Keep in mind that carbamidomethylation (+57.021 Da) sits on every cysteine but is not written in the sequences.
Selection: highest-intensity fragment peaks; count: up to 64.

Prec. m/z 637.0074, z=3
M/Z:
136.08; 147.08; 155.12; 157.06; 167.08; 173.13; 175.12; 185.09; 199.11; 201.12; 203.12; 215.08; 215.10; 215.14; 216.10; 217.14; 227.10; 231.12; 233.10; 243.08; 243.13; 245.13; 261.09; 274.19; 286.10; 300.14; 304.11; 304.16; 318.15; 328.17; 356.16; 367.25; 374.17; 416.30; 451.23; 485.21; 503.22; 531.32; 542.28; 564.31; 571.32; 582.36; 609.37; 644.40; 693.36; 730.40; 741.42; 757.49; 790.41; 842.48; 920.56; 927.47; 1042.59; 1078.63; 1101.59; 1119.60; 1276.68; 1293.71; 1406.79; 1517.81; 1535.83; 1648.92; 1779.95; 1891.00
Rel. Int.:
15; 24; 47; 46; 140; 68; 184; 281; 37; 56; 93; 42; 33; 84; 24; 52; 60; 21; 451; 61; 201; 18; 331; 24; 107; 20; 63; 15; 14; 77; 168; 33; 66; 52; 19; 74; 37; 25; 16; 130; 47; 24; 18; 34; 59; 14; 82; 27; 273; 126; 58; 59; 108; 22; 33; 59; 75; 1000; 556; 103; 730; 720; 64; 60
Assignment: EMIELPLRHPEIFER [firm, 99%]
Modifications: none
Elemental formula: C86H137N23O24S
Precursor error: +4.0 ppm
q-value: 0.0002
Protein match: AAA family ATPase, CDC48 subfamily (cdc48-5, A0A060HSK4)
Neutral mass: 1908.000 Da
Order taken from the database: P6-L7
Explained peaks:
* 175.12 = y1
* 304.16 = y2
* 451.23 = y3
* 564.31 = y4
* 693.36 = y5
* 790.41 = y6
* 927.47 = y7
* 542.28 = y8++
* 1293.71 = y10
* 1406.79 = y11
* 1535.83 = y12
* 1648.92 = y13
* 1779.95 = y14
* 261.09 = b2
* 374.17 = b3
* 503.22 = b4
* 1119.60 = b9
* 1276.68 = y10-NH3
* 1517.81 = y12-H2O
* 243.08 = b2-H2O
* 356.16 = b3-H2O
* 485.21 = b4-H2O
* 1101.59 = b9-H2O
* 233.10 = a2
* 199.11 = int PE-CO
* 215.14 = int IE-CO
* 217.14 = int MI-CO
* 227.10 = int PE
* 243.13 = int IE
* 245.13 = int MI
* 367.25 = int PLR
* 730.40 = int PLRHPE

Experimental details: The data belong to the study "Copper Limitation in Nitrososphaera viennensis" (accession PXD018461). The sample is from Nitrososphaera viennensis EN76. Proteolytic enzyme: trypsin. Data acquired on Q Exactive Plus. The software merged each recognised isotope cluster into one peak at charge 1.